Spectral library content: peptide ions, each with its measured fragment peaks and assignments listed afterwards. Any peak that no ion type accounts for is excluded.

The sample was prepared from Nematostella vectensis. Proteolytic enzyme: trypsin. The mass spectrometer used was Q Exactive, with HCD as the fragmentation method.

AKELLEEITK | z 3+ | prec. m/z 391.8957
84.045	99 <immonium E-H2O>
84.081	298 <immonium K-NH3>
86.097	1000 <immonium L/I>
102.055	136 <immonium E>
129.102	334 <y1-H2O>
130.086	143 <y1-NH3>
147.113	230 <y1>
248.161	179 <y2>
361.245	57 <y3>
442.266	77 <b4>
490.288	64 <y4>
601.320	59 <y5-H2O>
619.329	83 <y5>
Confidence: 99%

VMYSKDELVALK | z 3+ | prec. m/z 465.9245
104.053	234 <immonium M>
129.102	1000 <y1-H2O>
130.086	354 <y1-NH3>
136.076	668 <immonium Y>
147.113	612 <y1>
203.121	898 <a2>
216.135	182 <internal-SK>
231.115	186 <b2>
260.197	275 <y2>
267.116	248 <internal-MY-CO>
295.111	82 <internal-MY>
331.234	246 <y3>
430.301	108 <y4>
458.281	174 <y8^2>
501.796	274 <y9^2>
543.385	83 <y5>
583.325	425 <y10^2>
648.847	217 <y11^2>
787.455	275 <y7>
915.551	115 <y8>
1002.586	208 <y9>
Confidence: 99%

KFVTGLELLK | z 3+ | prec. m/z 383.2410
84.045	61 <immonium E-H2O>
84.081	267 <immonium K-NH3>
86.097	1000 <immonium L/I>
102.055	81 <immonium E>
120.081	140 <immonium F>
129.102	133 <y1-H2O>
130.086	95 <y1-NH3>
147.113	201 <y1>
187.143	52 <y3^2>
215.139	50 <internal-LE-CO>
243.134	65 <internal-LE>
260.197	109 <y2>
357.229	32 <b3-H2O>
373.280	77 <y3>
375.239	37 <b3>
458.276	26 <b4-H2O>
484.313	83 <y4-H2O>
502.322	114 <y4>
515.297	33 <b5-H2O>
533.308	130 <b5>
646.392	31 <b6>
672.430	32 <y6>
Confidence: 99%

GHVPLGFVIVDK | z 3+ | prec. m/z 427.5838
120.081	1000 <immonium F>
129.102	98 <y1-H2O>
147.113	89 <y1>
185.165	87 <internal-VI-CO>
195.087	98 <b2>
213.160	47 <internal-VI>
262.139	213 <y2>
294.156	189 <b3>
361.207	177 <y3>
474.292	237 <y4>
561.312	81 <b6>
573.358	95 <y5>
680.386	24 <a7>
708.378	113 <b7>
Confidence: 99%